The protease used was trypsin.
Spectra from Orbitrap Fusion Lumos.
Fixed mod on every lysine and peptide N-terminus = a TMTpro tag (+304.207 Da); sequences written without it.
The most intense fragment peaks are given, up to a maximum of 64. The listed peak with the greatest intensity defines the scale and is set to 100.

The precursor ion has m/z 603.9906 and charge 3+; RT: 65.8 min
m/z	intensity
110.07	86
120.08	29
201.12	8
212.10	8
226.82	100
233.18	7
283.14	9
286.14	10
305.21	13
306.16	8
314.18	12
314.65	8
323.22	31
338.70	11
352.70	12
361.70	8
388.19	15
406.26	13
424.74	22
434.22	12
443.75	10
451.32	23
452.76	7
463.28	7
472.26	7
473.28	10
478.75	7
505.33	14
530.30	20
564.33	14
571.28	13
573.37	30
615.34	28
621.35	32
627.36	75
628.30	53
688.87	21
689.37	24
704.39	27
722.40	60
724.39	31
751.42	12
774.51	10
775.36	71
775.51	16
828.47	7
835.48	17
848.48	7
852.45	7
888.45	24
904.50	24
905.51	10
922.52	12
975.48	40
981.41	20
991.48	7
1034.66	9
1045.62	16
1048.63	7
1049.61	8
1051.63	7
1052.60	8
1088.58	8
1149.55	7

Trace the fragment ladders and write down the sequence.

Precursor record: m/z 603.9906 | charge 3+ | neutral mass 1808.950 Da.

Start at 19.018 (water plus a proton) and follow the y series from the C-terminus:
y2 306.16: +287.14 = a gap that fits M + R, or T + W (order open)
y3 434.22: +128.06 = Q
y4 571.28: +137.06 = H
y5 628.30: +57.02 = G
y6 775.36: +147.06 = F
y7 888.45: +113.09 = L/I
y8 975.48: +87.03 = S
What is left from the last y ion to MH+: 834.48 = a gap, not read here

The b-ion series, read from the N-terminus, with a start of 1.007 (one proton):
b1 406.26: +405.25 = T with the terminal +304.21
b2 463.28: +57.02 = G
b3 564.33: +101.05 = T
b4 621.35: +57.02 = G
b5 722.40: +101.05 = T
b6 835.48: +113.08 = L/I
b7 922.52: +87.04 = S

Result: TGTGTLSLFGHQ{287.14}, incomplete where a mass is shown. Each L may be isoleucine.

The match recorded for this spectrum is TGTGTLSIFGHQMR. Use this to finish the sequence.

- MR: calculated 287.142, observed 287.14
Peptide mass: 1808.953 Da (calculated).

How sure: 99%
Ions assigned: 110.07: immonium H, 120.08: immonium F, 201.12: internal LS, 286.14: y4(2+), 305.21: cleaved tag, 306.16: y2, 314.65: y5(2+), 388.19: y6(2+), 406.26: b1, 434.22: y3, 463.28: b2, 564.33: b3, 571.28: y4, 621.35: b4, 628.30: y5, 688.87: b11(2+), 689.37: b11(2+) 13C, 704.39: b5-H2O, 722.40: b5, 775.36: y6, 835.48: b6, 888.45: y7, 904.50: b7-H2O, 922.52: b7, 975.48: y8